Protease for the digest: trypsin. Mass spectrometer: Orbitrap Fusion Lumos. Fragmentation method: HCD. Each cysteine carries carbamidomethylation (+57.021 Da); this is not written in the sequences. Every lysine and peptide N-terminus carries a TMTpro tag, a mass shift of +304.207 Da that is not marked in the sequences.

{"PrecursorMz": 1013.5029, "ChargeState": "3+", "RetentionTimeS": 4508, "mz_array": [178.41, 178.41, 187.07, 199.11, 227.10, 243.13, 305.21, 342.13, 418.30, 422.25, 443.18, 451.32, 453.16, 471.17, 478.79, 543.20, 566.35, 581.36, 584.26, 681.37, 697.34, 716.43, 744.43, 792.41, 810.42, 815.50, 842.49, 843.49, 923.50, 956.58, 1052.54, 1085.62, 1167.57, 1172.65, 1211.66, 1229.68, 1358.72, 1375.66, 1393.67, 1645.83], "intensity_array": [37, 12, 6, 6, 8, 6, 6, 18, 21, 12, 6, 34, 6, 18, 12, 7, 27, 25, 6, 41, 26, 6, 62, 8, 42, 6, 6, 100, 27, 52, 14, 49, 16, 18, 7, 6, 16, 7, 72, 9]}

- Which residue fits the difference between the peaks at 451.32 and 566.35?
  Subtraction gives 115.03, which matches the residue mass of aspartate (D) (115.03).

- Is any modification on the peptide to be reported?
  Modifications to report: none.

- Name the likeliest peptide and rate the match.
  LYYVLESGEGTEPEDELEDDK, 99%

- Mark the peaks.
  - 187.07: int(GE)
- 199.11: int(EP-CO)
- 227.10: int(EP)
- 243.13: int(LE)
- 305.21: whole tag
- 342.13: int(PED)
- 418.30: b1
- 451.32: y1
- 471.17: int(EPED)
- 566.35: y2
- 581.36: b2
- 584.26: int(PEDEL)
- 681.37: y3
- 697.34: y9^2
- 716.43: a3
- 744.43: b3
- 792.41: y4-H2O
- 810.42: y4
- 815.50: a4
- 843.49: b4
- 923.50: y5
- 956.58: b5
- 1052.54: y6
- 1085.62: b6
- 1167.57: y7
- 1172.65: b7
- 1211.66: b8-H2O
- 1229.68: b8
- 1358.72: b9
- 1375.66: y9-H2O
- 1393.67: y9
- 1645.83: b12

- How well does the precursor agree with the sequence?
  Against the calculated m/z of 1013.5002, the error is +2.6 ppm.

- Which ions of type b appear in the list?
  b1, b2, b3, b4, b5, b6, b7, b8, b9 and b12.